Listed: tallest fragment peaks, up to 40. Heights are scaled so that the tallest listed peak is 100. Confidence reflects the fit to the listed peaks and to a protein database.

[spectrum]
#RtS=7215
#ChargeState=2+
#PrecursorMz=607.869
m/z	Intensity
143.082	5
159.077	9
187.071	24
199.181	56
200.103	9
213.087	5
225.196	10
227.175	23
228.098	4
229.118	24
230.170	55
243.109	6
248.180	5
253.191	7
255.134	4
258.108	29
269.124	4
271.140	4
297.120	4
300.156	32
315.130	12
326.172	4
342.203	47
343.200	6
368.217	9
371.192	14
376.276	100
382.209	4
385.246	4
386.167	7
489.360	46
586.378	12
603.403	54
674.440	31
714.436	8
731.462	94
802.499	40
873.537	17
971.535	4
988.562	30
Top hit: ILDAAGANLK[+229.1629], 0.99
Modifications: a TMT 6/10/11-plex tag on K10
Share of listed intensity explained: 91%
Bond coverage: 8 of 9
Source protein: Glyoxylate reductase/hydroxypyruvate reductase (GRHPR, Q9UBQ7)
Observed mass: 1213.723 Da
What each peak is: {"int(AA)": 143.082, "int(DA-CO)": 159.077, "int(DA)": 187.071, "a2": 199.181, "int(AAG)": 200.103, "b2": 227.175, "int(LD)": 229.118, "tag ion": 230.170, "int(GAN)": 243.109, "int(DAA)": 258.108, "int(AAGA)": 271.140, "int(LDA)": 300.156, "int(DAAG)": 315.130, "b3": 342.203, "int(LDAA)": 371.192, "y1": 376.276, "y2": 489.360, "y3-NH3": 586.378, "y3": 603.403, "y4": 674.440, "y5-NH3": 714.436, "y5": 731.462, "y6": 802.499, "y7": 873.537, "y8-NH3": 971.535, "y8": 988.562}

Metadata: The biological source of the sample is Homo sapiens. Cleavage enzyme: trypsin. Instrument = Q Exactive; fragmentation = HCD.